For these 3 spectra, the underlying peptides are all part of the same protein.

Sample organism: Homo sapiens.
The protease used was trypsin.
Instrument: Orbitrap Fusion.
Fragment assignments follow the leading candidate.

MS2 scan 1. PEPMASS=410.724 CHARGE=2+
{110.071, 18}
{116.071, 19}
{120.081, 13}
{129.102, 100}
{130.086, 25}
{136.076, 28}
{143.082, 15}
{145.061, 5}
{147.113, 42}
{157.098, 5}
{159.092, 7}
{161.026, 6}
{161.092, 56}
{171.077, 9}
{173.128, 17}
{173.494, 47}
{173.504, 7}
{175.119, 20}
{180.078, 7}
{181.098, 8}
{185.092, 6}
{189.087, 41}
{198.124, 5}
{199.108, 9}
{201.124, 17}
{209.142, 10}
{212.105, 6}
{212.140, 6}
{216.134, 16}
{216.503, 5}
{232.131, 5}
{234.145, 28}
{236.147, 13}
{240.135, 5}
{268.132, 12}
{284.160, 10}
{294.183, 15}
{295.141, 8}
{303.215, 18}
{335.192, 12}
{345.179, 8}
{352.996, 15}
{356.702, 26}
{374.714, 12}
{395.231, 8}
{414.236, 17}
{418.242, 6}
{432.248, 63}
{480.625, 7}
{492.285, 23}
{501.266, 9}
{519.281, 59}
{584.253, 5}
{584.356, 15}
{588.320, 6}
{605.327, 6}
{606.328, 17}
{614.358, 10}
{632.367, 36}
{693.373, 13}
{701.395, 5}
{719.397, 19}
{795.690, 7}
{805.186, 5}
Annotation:
147.11	y1+ +K
234.15	y2+ +S
335.19	y3+ +T
432.25	y4+ +P
519.28	y5+ +S
632.37	y6+ +L
719.40	y7+ +S
189.09	b2+ +TS
129.10	y1-H2O+
130.09	y1-NH3+
216.13	y2-H2O+
414.24	y4-H2O+
501.27	y5-H2O+
614.36	y6-H2O+
701.40	y7-H2O+
171.08	b2-H2O+
284.16	b3-H2O+
161.09	a2+
157.10	SP-CO internal
173.13	SL-CO internal
181.10	PT-H2O internal
185.09	SP internal
199.11	PT internal
201.12	SL internal
Candidate sequences:
#1 TSLSPTSK (99%)

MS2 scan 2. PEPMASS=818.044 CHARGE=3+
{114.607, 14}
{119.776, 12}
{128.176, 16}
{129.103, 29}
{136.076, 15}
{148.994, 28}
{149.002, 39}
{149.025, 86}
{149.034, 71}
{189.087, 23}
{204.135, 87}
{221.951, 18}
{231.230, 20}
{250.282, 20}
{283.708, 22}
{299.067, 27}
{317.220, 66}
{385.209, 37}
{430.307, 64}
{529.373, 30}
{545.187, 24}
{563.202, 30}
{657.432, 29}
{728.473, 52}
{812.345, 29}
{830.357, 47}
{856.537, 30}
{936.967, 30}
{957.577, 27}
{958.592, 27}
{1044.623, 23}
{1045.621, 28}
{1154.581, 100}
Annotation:
204.14	y2+ +GK
317.22	y3+ +L
430.31	y4+ +L
529.37	y5+ +V
657.43	y6+ +Q
728.47	y7+ +A
856.54	y8+ +Q
957.58	y9+ +T
1044.62	y10+ +S
189.09	b2+ +TS
563.20	b6+
830.36	b9+ +PGI
129.10	y1-H2O+
936.97	y18-NH3++
545.19	b6-H2O+
812.35	b9-H2O+
1045.62	y10+ 13C
Candidate sequences:
#1 TSGSDDPGIC[+58.0055]SNTDSTQAQVLLGK (99%)

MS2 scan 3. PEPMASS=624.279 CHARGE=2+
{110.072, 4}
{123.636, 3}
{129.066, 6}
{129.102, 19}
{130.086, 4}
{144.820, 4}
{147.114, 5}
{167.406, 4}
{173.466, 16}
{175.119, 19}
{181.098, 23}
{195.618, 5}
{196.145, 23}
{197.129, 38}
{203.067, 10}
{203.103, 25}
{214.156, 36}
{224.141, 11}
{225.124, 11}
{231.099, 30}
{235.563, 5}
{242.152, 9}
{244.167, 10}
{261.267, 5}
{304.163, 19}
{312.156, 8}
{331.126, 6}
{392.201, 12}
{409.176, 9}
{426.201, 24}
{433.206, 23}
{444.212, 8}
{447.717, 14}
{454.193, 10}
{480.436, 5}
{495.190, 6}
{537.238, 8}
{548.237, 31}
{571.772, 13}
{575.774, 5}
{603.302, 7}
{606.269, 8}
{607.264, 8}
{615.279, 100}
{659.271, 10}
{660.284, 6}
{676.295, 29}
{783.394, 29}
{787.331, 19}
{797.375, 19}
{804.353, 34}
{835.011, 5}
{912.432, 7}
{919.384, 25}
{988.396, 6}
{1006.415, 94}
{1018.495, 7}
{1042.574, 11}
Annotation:
175.12	y1+ +R
304.16	y2+ +E
433.21	y3+ +E
548.24	y4+ +D
676.30	y5+ +Q
804.35	y6+ +Q
919.38	y7+ +D
1006.42	y8+ +S
242.15	b2+ +QL
444.21	b4+ +SD
659.27	y5-NH3+
787.33	y6-NH3+
988.40	y8-H2O+
224.14	b2-H2O+
225.12	b2-NH3+
312.16	b3-NH3+
426.20	b4-H2O+
214.16	a2+
615.28	precursor-H2O++
203.07	SD internal
331.13	SDQ internal
Candidate sequences:
#1 QLSDQQDEER (99%)

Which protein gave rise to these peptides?
EH domain-binding protein 1 (EHBP1, Q8NDI1).

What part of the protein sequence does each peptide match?
TSGSDDPGICSNTDSTQAQVLLGK (663-686), TSLSPTSK (756-763), QLSDQQDEER (852-861).

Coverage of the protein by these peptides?
The covered part amounts to 42 of 1231 residues (3%).